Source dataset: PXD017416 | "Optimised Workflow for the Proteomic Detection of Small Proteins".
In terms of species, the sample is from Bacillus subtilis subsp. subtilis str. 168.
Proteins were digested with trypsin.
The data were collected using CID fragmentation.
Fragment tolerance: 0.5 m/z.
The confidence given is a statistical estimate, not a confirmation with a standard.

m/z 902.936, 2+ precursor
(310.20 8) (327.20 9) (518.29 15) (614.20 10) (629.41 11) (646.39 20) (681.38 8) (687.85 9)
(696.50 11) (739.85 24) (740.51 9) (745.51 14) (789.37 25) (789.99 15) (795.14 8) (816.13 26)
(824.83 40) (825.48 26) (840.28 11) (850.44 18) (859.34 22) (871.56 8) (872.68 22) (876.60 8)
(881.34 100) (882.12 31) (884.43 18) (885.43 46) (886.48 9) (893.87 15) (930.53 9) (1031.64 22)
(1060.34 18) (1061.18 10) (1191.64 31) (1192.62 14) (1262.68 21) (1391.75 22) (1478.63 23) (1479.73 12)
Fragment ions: y2+ at 310.20, b3+ at 327.20, y4+ at 518.29, b6+ at 614.20, y5-NH3+ at 629.41, y5+ at 646.39, y12++ at 696.50, y6+ at 745.51, y14++ at 789.37, y15++ at 824.83, p-H2O++ at 893.87, y8+ at 930.53, y9+ at 1031.64, b10+ at 1060.34, b10+ isotope at 1061.18, y10+ at 1191.64, y10+ isotope at 1192.62, y11+ at 1262.68, y12+ at 1391.75, y13+ at 1478.63, y13+ isotope at 1479.73
What it could be: {"[+43.0058]-IAVSEAC[+57.0215]TNAVQHAYK": "90%"}
Modified residues: carbamylation on the N-terminus and carbamidomethylation on C7
Formula: C76H121N23O26S
Explained intensity: 46%
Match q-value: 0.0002
Source protein: Serine-protein kinase RsbW (rsbW, P17904)
Position in protein: 45-60
Measured neutral mass: 1803.857 Da